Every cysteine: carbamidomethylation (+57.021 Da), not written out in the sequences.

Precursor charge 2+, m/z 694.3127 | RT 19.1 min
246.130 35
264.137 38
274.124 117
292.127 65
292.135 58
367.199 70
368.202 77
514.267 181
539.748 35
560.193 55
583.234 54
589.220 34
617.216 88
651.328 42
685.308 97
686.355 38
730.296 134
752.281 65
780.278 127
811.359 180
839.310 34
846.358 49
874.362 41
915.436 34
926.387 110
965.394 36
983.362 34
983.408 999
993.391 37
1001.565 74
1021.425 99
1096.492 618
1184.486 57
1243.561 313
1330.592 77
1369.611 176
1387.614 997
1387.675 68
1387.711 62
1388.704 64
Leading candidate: GSFLGDCHFYGK
Certainty: 99%
Other possibilities: none found
Formula: C63H86N16O18S
Theoretical neutral mass: 1386.6027 Da
Intensity explained: 75%
Backbone bonds with an ion: 10 of 11
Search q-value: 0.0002
Measured neutral mass: 1386.611 Da
Annotation: [(264.137, "a3"), (292.127, "b3"), (367.199, "y3"), (514.267, "y4"), (539.748, "y9-H2O(2+)"), (560.193, "int(DCHF)"), (651.328, "y5"), (685.308, "parent-H2O(2+)"), (811.359, "y6"), (846.358, "a8"), (874.362, "b8"), (926.387, "y7"), (965.394, "y8-H2O"), (983.408, "y8"), (1021.425, "b9"), (1096.492, "y9"), (1184.486, "b10"), (1243.561, "y10"), (1330.592, "y11"), (1387.614, "parent")]

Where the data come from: Proteolysis: trypsin. Mass spectrometer used: timsTOF Pro.